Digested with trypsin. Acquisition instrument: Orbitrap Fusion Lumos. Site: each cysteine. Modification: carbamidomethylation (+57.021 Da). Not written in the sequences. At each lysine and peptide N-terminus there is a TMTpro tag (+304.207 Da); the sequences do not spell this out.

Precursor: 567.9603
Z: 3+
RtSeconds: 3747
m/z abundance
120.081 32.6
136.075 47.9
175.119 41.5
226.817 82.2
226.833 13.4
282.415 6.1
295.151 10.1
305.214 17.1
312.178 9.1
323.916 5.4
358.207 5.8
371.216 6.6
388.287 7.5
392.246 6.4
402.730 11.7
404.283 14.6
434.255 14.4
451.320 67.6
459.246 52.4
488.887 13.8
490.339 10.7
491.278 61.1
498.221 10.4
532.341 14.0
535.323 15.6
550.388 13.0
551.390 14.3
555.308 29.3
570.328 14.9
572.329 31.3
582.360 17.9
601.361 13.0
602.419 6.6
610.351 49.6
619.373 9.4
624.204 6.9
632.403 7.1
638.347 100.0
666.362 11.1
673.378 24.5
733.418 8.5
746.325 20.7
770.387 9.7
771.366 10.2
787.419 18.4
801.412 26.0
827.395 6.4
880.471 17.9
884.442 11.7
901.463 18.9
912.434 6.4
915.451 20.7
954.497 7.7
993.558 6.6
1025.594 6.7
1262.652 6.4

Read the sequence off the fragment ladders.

Precursor at m/z 567.9603 and 3+, hence neutral mass 1700.859 Da.

y series, read from the C-terminus, beginning at water plus a proton (19.018):
y1 175.119: +156.101 = R
y2 312.178: +137.059 = H
y3 459.246: +147.068 = F
y4 572.329: +113.083 = L/I
y5 673.378: +101.049 = T
y6 787.419: +114.041 = N
y7 901.463: +114.044 = N
Beyond the last y ion, up to the whole peptide (MH+): 800.40 = residues left unassigned

We read the b series from the N-terminus, starting from a proton (1.007):
b1 434.255: +433.248 = E with the terminal +304.21
b2 491.278: +57.023 = G
b3 638.347: +147.069 = F
b4 801.412: +163.065 = Y
b5 915.451: +114.039 = N

For the matched peptide, EGFYNNTIFHR, the calculated mass is 1700.860 Da. Note that the steps do not separate L from I.

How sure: 0.99
Peaks accounted for: 120.081 [imm(F)]; 136.075 [imm(Y)]; 175.119 [y1]; 295.151 [y2-NH3]; 305.214 [whole tag]; 312.178 [y2]; 434.255 [b1]; 459.246 [y3]; 491.278 [b2]; 555.308 [y4-NH3]; 572.329 [y4]; 610.351 [a3]; 638.347 [b3]; 673.378 [y5]; 770.387 [y6-NH3]; 787.419 [y6]; 801.412 [b4]; 884.442 [y7-NH3]; 901.463 [y7]; 915.451 [b5]